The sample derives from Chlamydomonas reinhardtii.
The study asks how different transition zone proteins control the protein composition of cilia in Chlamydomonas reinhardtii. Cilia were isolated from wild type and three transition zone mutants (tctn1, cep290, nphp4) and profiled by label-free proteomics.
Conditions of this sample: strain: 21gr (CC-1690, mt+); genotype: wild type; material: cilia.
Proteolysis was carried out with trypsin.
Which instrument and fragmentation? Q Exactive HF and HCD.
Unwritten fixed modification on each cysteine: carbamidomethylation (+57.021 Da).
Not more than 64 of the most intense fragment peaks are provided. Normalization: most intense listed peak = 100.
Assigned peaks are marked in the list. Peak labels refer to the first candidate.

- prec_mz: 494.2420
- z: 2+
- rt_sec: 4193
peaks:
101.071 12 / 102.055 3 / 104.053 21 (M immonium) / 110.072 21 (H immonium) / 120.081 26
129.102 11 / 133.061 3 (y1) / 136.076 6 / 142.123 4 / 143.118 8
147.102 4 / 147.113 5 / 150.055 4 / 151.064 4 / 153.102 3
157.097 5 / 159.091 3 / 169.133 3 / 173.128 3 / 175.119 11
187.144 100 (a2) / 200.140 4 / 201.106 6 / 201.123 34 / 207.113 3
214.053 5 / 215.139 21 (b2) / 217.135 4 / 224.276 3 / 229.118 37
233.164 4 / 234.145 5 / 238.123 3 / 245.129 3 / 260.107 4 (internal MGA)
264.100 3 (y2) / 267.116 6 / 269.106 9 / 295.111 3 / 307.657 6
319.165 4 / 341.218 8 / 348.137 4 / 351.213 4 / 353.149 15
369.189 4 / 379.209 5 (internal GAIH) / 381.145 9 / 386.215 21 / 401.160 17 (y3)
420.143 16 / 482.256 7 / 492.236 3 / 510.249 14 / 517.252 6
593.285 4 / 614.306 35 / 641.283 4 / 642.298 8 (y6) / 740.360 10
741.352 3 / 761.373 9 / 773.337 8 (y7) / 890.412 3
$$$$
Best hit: TLMGAIHMN
P(correct): 60%